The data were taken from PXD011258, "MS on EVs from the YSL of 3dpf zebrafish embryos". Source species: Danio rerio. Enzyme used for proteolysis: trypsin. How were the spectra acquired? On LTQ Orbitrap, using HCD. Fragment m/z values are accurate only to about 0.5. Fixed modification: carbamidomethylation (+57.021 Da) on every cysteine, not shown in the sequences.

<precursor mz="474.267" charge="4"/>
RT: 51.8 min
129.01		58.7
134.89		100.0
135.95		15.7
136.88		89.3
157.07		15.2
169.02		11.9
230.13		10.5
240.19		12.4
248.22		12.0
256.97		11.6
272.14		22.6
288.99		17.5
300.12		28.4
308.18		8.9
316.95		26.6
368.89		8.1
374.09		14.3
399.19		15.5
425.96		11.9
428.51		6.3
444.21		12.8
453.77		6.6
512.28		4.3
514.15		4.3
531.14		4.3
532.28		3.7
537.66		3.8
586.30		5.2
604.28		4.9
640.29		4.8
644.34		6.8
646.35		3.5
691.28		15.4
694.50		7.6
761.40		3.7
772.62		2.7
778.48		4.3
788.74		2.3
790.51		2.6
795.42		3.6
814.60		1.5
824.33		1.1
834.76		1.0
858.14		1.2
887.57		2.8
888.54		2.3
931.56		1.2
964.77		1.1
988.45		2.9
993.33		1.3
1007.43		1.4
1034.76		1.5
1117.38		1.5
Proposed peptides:
#1 (+26)-LCVLHEKTPVSEKVTK (prob. 90%)
Mods: an acetaldehyde adduct on the N-terminus | Theoretical neutral mass: 1893.0394 Da | Share of listed intensity explained: 37% | Protein: Albumin (ALB, P02769) | Position in protein: 483-498 | Organism: Bos taurus | Observed mass: 1893.039 Da | Order taken from the database: L1-C2, H5-E6, E12-V14, T15-K16
Ion assignments: 129.01 is y1-H2O | 300.12 is b2 | 272.14 is a2 | 399.19 is b3 | 691.28 is y6 | 444.21 is y8^2 | 248.22 is y2 | 256.97 is b4^2 | 230.13 is y2-H2O | 368.89 is b9^3 | 453.77 is b7^2 | 586.30 is y5-H2O | 604.28 is y5 | 512.28 is b4 | 778.48 is b6 | 988.45 is y9 | 887.57 is y8 | 790.51 is y7 | 1007.43 is b8